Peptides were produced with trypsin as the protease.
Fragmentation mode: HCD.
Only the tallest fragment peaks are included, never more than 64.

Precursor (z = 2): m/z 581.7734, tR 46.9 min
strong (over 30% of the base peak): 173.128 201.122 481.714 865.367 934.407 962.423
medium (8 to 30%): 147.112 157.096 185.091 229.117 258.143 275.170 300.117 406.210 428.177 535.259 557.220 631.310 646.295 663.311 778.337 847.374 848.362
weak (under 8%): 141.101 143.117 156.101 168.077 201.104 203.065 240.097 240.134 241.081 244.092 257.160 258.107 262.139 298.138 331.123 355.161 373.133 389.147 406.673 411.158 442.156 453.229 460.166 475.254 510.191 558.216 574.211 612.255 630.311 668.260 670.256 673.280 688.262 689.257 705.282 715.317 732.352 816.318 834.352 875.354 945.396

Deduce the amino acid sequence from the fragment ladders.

Precursor neutral mass is 1161.532 Da (m/z 581.7734, charge state 2+).

We read the y series from the C-terminus, starting from water plus a proton (19.018):
y1 147.112: +128.094 = K
y2 275.170: +128.058 = Q
y3 406.210: +131.040 = M
y5 663.311: +257.101 = possibly A + W, or C(+57.02) + P, or E + Q (order not shown)
y6 778.337: +115.026 = D
y7 865.367: +87.030 = S
y8 962.423: +97.056 = P
Interval from the last y ion to the full peptide (MH+): 200.12 = possibly L/I + S, or T + V (order not shown)

These steps get as far as [gap 200.12]PSD[gap 257.101]MQK, leaving the gaps open.

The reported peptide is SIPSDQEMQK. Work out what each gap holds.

200.12 = SI (calculated 200.116)
257.101 = QE (calculated 257.101)
Total: 1161.534 Da calculated, 1161.532 Da from the precursor.

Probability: 0.99
Labelled peaks: 147.11 y1; 157.10 int PS-28; 173.13 a2; 185.09 int PS; 201.12 b2; 203.07 int SD; 240.10 int QE-18; 244.09 int DQ; 257.16 y2-18; 258.11 int QE; 258.14 y2-17; 275.17 y2; 300.12 int PSD; 331.12 int SDQ; 373.13 int DQE; 389.15 int QEM; 406.21 y3; 428.18 int PSDQ; 460.17 int SDQE; 481.71 y8^2+; 557.22 int PSDQE; 663.31 y5; 688.26 int PSDQEM; 778.34 y6; 865.37 y7; 945.40 y8-17; 962.42 y8